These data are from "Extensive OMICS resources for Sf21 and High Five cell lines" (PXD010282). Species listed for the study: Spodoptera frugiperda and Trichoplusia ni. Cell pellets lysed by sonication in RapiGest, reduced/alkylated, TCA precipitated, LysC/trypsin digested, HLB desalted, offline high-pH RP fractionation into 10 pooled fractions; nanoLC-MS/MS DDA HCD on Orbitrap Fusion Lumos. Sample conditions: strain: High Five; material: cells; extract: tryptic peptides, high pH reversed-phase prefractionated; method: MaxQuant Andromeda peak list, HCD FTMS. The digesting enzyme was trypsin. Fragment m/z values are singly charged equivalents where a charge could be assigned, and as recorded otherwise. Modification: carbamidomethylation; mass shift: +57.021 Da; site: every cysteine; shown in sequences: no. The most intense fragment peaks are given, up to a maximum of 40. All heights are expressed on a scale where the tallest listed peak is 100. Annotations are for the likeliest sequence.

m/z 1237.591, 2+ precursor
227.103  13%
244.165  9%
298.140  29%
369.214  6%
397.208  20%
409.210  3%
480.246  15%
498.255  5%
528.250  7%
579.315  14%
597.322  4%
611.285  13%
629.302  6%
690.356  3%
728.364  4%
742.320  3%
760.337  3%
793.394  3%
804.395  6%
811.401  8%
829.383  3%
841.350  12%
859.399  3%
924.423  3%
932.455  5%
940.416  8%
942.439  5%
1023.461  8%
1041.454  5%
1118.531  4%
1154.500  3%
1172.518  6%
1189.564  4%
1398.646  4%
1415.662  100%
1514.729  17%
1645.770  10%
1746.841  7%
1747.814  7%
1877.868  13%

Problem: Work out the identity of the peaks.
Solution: 244.165 is y2, 690.356 is y6, 804.395 is y7, 932.455 is y8, 1118.531 is y9, 1189.564 is y10, 1415.662 is y12, 1514.729 is y13, 1645.770 is y14, 1877.868 is y16, 498.255 is b5, 597.322 is b6, 728.364 is b7, 1398.646 is y12-NH3, 409.210 is b4-H2O, 480.246 is b5-H2O, 579.315 is b6-H2O, 811.401 is b8-H2O, 942.439 is b9-H2O, 227.103 is internal-PE, 298.140 is internal-PEA, 397.208 is internal-PEAV, 528.250 is internal-PEAVM

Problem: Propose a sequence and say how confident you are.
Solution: SLPEAVMTMVPEAWQNDVTMPK
Certainty: near certain